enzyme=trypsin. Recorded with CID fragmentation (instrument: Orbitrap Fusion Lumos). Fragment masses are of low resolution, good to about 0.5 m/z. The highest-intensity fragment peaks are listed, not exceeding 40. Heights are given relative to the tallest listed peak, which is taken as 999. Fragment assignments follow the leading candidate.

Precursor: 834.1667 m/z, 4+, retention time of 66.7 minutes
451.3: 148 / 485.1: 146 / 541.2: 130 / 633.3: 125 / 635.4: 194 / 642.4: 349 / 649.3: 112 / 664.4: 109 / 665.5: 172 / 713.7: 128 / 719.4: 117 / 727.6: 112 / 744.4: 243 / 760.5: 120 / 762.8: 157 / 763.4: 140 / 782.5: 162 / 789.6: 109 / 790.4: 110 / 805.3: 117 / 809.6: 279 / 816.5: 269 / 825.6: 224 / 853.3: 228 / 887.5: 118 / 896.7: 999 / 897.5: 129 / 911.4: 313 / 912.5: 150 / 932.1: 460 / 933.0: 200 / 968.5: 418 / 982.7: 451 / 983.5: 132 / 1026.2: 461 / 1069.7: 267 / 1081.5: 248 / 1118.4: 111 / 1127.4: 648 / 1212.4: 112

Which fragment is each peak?
  451.3 y1
  635.4 b4
  642.4 b10(2+)
  782.5 b5
  789.6 y18(3+)
  809.6 y10(2+)
  887.5 y12-H2O(2+)
  896.7 y12(2+)
  911.4 b6
  912.5 b6 13C
  932.1 y13(2+)
  968.5 b7
  982.7 y14(2+)
  1026.2 y15(2+)
  1069.7 y16(2+)
  1081.5 b8
  1127.4 y17(2+)
  1212.4 y19(2+)

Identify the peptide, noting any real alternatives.
* (+304.21)-EGSGFEGLDSSTASSMELEELRHEK(+304.21) - 99%

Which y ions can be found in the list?
y1, y10, y12, y13, y14, y15, y16, y17, y18 and y19.

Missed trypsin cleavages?
Count: 1. Location: after R22.

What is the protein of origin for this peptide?
Golgin subfamily A member 5 (GOLGA5, Q8TBA6), residues 451 to 475.